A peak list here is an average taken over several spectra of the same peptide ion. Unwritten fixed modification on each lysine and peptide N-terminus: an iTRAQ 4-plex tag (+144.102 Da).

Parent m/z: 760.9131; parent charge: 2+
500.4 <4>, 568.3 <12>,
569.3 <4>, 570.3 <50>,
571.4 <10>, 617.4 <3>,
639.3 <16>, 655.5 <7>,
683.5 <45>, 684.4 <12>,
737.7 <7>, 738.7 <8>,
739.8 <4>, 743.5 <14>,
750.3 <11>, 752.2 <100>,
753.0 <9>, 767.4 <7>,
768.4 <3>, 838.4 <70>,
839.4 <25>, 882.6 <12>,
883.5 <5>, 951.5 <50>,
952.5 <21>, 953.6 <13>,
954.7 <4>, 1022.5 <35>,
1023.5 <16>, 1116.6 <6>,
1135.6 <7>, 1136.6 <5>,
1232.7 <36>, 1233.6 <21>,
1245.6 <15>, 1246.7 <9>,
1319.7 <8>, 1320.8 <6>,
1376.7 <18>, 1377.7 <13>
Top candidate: GSPLALAQAYETR
Probability correct: 99%
Other possibilities: none close
Molecular formula: C64[13C]3H109N18[15N]O21; Intensity explained: 89%; Backbone bonds with an ion: 11 of 12; Protein match: Porphobilinogen deaminase, chloroplastic (HEMC, Q43316); Position in protein: 81-93; Species: Arabidopsis thaliana; Order not fixed by the main ion series: T12-R13
Peak identities:
752.2: precursor-H2O^2+
838.4: y7
570.3: b5
951.5: y8
683.5: b6
1232.7: y11
1022.5: y9
839.4: y7 13C
952.5: y8 13C
1233.6: y11 13C
639.3: y5
1023.5: y9 13C
1245.6: b11
953.6: b9
568.3: y4
684.4: b6 13C
882.6: b8
750.3: y6-NH3
571.4: b5 13C
1246.7: b11 13C
1319.7: y12
1135.6: y10
655.5: a6
767.4: y6
1116.6: b10
1320.8: y12 13C
1136.6: y10 13C
883.5: b8 13C
954.7: b9 13C
569.3: y4 13C
768.4: y6 13C

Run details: Derived from Arabidopsis thaliana. Frag. method: CID. Fragment masses are of low resolution, good to about 0.5 m/z.